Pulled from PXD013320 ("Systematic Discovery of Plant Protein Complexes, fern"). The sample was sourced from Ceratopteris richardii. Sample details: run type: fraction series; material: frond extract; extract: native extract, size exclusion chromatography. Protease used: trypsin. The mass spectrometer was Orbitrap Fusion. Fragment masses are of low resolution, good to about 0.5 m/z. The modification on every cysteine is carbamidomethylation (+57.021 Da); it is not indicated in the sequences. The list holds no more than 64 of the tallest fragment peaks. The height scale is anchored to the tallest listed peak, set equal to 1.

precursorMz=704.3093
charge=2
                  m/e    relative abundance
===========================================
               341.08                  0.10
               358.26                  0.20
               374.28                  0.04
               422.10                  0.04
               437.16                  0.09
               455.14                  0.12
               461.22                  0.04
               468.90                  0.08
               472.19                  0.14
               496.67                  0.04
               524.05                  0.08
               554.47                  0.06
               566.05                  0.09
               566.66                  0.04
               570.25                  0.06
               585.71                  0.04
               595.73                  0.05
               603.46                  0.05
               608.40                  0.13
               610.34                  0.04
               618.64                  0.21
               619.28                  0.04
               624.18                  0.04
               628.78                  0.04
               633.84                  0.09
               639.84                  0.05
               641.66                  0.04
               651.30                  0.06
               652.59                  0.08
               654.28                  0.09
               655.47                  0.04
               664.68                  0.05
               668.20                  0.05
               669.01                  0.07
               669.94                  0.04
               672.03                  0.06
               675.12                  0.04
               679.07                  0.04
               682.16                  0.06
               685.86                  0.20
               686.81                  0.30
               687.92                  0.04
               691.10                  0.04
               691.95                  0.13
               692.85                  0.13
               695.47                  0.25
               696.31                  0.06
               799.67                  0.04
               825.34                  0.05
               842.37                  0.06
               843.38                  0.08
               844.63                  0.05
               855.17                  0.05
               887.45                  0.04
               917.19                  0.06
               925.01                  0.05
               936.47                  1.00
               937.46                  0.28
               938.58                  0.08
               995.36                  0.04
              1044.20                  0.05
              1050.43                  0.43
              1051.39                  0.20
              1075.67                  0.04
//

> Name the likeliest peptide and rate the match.
NGWNPCIEFDR
Posterior probability: 99%
Competing matches: n/a

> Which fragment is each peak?
* 341.08 = b3-NH3
* 358.26 = b3
* 437.16 = y3
* 455.14 = b4-NH3
* 468.90 = y7 2+
* 472.19 = b4
* 695.47 = precursor-H2O 2+
* 825.34 = b7-NH3
* 842.37 = b7
* 936.47 = y7
* 937.46 = y7 iso1
* 1050.43 = y8
* 1051.39 = y8 iso1

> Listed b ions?
b3, b4 and b7.

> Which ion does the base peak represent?
The peak at m/z 936.47 comes from y7, that is, the last 7 residues (PCIEFDR), charge 1+.